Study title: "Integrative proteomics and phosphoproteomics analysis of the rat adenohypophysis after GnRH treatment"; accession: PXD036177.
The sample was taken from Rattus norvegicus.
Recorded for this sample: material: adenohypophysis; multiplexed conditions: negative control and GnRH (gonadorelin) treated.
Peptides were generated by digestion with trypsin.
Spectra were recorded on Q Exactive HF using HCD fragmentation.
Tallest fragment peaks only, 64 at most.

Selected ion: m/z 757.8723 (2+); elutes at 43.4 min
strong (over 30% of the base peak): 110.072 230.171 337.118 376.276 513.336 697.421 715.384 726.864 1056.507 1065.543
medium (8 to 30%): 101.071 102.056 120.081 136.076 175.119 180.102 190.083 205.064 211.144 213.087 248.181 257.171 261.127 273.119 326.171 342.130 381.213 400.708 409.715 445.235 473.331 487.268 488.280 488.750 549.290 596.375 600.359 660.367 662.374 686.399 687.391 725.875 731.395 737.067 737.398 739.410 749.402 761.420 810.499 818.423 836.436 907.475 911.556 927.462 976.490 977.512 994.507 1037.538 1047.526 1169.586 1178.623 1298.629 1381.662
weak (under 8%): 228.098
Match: [TMT6plex]-FGDLSSASAIM[Oxidation]GN
Certainty: 0.99
Modifications: a TMT 6/10/11-plex tag on the N-terminus and oxidation on M11; Formula: C61[13C]4H104N15[15N]O23S; Monoisotopic mass: 1513.7285 Da; Precursor neutral mass: 1513.730 Da; Stretches of unproven order: F1-D3, G12-N13
Peak identities: immonium F at 120.081 | y2 at 190.083 | tag ion at 230.171 | y3-CH4SO at 273.119 | y3 at 337.118 | b3 at 549.290 | b4 at 662.374 | precursor-CH4SO 2+ at 725.875 | b5-H2O at 731.395 | b5 at 749.402 | b6-H2O at 818.423 | b6 at 836.436 | b7 at 907.475 | b8-H2O at 976.490 | b8 at 994.507 | b9-H2O at 1047.526 | b9 at 1065.543 | b10 at 1178.623